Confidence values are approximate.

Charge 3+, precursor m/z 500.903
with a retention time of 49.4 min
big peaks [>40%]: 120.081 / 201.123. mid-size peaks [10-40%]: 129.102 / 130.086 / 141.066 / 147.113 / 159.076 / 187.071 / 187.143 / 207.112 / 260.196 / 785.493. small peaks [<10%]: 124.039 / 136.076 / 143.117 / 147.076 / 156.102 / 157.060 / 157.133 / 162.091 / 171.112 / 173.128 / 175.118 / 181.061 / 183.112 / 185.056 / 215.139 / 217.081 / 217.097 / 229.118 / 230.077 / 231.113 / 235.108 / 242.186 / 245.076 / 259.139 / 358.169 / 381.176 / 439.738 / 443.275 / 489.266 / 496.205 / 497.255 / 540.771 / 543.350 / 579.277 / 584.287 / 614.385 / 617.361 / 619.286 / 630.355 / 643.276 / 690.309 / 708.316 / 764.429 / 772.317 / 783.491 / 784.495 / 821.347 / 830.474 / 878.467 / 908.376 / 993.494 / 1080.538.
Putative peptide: GEFSSN[Deamidated]NFKNDLK (prob. 98%)
Elemental formula: C65H97N17O24; Calculated monoisotopic mass: 1499.6892 Da; Share of listed intensity explained: 64%; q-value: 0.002; Order not shown by the fragments: G1-E2, N10-D11
Identified fragments:
Imm-F 120.08
int. DL-CO 201.12
y1-H2O 129.10
y2 260.20
a2 159.08
y1 147.11
y1-NH3 130.09
b2 187.07
int. FS-CO 207.11
y4 489.27
y6 764.43
y5 617.36
int. N[Deamidated]N 230.08
int. DL 229.12
y8++ 497.26
y8 993.49
int. FS 235.11
y7++ 439.74
y9++ 540.77
int. FS-H2O 217.10
y10++ 584.29
y7 878.47
y9 1080.54
y2-H2O 242.19
int. KND 358.17

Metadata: The sample: organism: Clostridium kluyveri-dominated enrichment culture; material: cell pellet; medium: mineral medium. Digestion was done with trypsin. Fragmentation: HCD; instrument: Q Exactive.